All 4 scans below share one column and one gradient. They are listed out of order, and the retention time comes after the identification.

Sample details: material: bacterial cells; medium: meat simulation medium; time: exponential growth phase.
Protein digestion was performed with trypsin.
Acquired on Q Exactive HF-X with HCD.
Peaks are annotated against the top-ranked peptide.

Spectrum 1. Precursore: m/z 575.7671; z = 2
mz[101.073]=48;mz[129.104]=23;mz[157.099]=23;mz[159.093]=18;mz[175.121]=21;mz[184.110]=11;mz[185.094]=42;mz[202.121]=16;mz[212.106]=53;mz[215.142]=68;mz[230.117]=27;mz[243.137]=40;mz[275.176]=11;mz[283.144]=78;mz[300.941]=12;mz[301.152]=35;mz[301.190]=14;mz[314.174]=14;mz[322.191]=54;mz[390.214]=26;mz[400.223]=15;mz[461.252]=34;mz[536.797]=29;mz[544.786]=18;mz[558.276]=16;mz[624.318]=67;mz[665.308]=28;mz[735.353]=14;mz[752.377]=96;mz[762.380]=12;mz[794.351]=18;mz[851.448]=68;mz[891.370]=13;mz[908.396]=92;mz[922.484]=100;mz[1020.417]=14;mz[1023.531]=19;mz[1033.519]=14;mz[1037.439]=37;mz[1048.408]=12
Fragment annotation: 175.121 is y1, 322.191 is y2, 665.308 is y5, 794.351 is y6, 908.396 is y7, 1037.439 is y8, 243.137 is b2, 891.370 is y7-17, 1020.417 is y8-17, 215.142 is a2
Top candidate: IENENNDFR
Estimated confidence: near certain
Recorded at 28.7 min

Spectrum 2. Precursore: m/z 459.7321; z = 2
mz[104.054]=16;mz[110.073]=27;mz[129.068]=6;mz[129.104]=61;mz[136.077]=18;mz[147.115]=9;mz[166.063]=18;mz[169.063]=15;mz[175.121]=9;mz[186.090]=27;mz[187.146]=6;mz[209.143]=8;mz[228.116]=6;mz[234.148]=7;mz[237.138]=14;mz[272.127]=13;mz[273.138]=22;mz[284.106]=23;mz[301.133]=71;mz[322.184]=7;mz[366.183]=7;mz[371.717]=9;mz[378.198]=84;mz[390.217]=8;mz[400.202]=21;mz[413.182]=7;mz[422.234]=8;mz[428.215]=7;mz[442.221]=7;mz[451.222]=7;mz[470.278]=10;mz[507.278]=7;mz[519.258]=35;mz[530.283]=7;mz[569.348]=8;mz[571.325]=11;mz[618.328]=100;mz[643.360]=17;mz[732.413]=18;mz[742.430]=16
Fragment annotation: 175.121 is y1, 390.217 is y3, 519.258 is y4, 618.328 is y5, 378.198 is y6(2+), 301.133 is b2, 400.202 is b3, 273.138 is a2, 451.222 is precursor-17(2+), 209.143 is internal HV-28, 237.138 is internal HV, 366.183 is internal HVE, 110.073 is immonium H, 136.077 is immonium Y
Top candidate: YHVENTR
Estimated confidence: near certain
Recorded at 25.7 min

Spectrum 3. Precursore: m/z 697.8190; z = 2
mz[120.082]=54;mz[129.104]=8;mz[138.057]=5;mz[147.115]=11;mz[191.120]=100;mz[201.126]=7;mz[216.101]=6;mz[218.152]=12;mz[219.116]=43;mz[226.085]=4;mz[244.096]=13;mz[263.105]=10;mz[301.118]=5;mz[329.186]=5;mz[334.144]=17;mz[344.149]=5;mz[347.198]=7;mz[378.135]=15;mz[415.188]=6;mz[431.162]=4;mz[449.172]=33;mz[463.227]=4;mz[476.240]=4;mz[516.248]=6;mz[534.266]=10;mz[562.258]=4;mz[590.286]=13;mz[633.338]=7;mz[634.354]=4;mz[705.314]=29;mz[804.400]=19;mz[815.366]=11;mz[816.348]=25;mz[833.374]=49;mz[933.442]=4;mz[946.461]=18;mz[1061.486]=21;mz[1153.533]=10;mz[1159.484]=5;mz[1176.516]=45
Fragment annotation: 147.115 is y1, 218.152 is y2, 347.198 is y3, 476.240 is y4, 590.286 is y5, 705.314 is y6, 833.374 is y7, 946.461 is y8, 1061.486 is y9, 1176.516 is y10, 219.116 is b2, 334.144 is b3, 449.172 is b4, 562.258 is b5, 129.104 is y1-18, 201.126 is y2-17, 329.186 is y3-18, 815.366 is y7-18, 816.348 is y7-17, 1159.484 is y10-17, 431.162 is b4-18, 191.120 is a2, 534.266 is a5, 216.101 is internal QN(deam)-28, 244.096 is internal QN(deam), 263.105 is internal FD, 344.149 is internal DDI, 378.135 is internal FDD, 120.082 is immonium F
Top candidate: AFDDIQN(deam)NEEAK
Estimated confidence: very likely
Recorded at 35.7 min

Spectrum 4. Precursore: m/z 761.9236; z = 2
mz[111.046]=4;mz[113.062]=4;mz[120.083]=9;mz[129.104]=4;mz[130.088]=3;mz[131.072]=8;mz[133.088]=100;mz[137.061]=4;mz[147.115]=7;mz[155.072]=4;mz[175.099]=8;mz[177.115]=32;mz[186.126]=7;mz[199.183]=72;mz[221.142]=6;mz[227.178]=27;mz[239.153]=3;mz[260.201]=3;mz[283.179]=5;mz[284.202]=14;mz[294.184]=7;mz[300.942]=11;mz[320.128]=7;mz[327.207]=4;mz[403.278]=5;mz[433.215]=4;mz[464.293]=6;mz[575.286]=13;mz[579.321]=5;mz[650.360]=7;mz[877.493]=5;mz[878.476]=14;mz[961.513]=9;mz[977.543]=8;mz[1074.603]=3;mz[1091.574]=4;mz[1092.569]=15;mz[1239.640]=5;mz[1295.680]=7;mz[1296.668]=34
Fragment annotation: 147.115 is y1, 294.184 is y2, 464.293 is y4, 579.321 is y5, 650.360 is y6, 878.476 is y8, 977.543 is y9, 1092.569 is y10, 1239.640 is y11, 1296.668 is y12, 227.178 is b2, 284.202 is b3, 129.104 is y1-18, 130.088 is y1-17, 199.183 is a2, 320.128 is internal GFD, 433.215 is internal IGFD, 120.083 is immonium F
Top candidate: IIGFDVDLAN(deam)AVFK
Estimated confidence: near certain
Recorded at 65.4 min